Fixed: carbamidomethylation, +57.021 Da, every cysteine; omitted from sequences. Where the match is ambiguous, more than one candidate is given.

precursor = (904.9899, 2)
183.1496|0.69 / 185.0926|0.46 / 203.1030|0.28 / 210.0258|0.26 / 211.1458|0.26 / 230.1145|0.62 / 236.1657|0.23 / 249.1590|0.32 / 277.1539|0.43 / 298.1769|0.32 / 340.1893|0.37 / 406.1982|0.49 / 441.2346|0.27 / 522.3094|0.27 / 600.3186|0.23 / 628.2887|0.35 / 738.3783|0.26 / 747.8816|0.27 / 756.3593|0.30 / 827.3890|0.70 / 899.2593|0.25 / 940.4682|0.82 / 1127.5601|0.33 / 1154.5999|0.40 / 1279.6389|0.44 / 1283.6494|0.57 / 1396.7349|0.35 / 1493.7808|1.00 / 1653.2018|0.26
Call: TTIPIETLLAQGSYSSK (99%)
PTMs: none | Molecular formula: C80H133N19O28 | Intensity explained: 63% | Bonds covered: 9 of 16 | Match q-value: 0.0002 | Neutral mass: 1807.965 Da | Termini: one end was not made by the enzyme
Peak identities: 1493.7808 is y14+; 940.4682 is y9+; 827.3890 is y8+; 183.1496 is int. IP-CO; 1283.6494 is y12+; 185.0926 is b2-H2O+; 1154.5999 is y11+; 340.1893 is int. PIE; 628.2887 is y6+; 1396.7349 is y13+; 298.1769 is b3-H2O+; 756.3593 is y7+; 203.1030 is b2+; 441.2346 is int. PIET; 211.1458 is int. IP; 738.3783 is y14-H2O++

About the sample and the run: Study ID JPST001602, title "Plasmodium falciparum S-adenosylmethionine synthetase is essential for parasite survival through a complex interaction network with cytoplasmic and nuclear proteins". Digest: trypsin. Ions fragmented via HCD.